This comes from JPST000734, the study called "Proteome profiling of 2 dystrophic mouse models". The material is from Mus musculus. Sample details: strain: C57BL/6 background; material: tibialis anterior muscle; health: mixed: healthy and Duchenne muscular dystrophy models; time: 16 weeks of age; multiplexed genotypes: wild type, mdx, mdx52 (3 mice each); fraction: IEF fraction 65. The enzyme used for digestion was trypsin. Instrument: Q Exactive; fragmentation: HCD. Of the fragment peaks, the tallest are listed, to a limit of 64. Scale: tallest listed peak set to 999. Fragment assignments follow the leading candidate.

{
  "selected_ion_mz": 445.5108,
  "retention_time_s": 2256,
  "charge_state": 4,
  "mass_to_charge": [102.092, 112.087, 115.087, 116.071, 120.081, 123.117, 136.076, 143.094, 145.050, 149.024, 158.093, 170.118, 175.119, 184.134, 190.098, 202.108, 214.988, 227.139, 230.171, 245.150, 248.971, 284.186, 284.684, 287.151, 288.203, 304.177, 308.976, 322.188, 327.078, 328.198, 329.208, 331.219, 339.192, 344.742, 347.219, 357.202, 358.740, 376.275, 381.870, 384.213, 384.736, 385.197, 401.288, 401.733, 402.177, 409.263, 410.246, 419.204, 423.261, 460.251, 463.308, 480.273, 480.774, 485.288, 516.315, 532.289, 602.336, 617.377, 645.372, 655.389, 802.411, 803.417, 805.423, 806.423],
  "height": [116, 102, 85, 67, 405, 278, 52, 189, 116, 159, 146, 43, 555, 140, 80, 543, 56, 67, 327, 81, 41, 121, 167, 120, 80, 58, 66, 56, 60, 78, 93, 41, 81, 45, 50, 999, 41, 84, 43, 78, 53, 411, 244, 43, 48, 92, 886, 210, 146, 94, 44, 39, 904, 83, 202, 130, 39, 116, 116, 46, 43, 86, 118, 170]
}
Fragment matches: 175.119 [y1]; 288.203 [y2]; 401.288 [y3]; 516.315 [y4]; 410.246 [y6 2+]; 358.740 [b2 2+]; 423.261 [b3 2+]; 480.774 [b4 2+]; 460.251 [b7 3+]; 158.093 [y1-NH3]; 655.389 [y5-NH3]; 328.198 [y5-NH3 2+]; 401.733 [y6-NH3 2+]; 331.219 [a1]; 419.204 [internal-DFR]; 532.289 [internal-FRDL]; 602.336 [internal-K[TMT6plex]ED]; 112.087 [imm(R-NH3)]; 120.081 [imm(F)]; 230.171 [whole tag]
Possible sequences: {"[TMT6plex]-EK[TMT6plex]EDFRDLIR": "99%"}
Elemental formula: C73[13C]8H133N19[15N]2O23 | Matched intensity: 45% | Bonds covered: 7 of 9 | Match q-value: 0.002 | Neutral mass: 1778.014 Da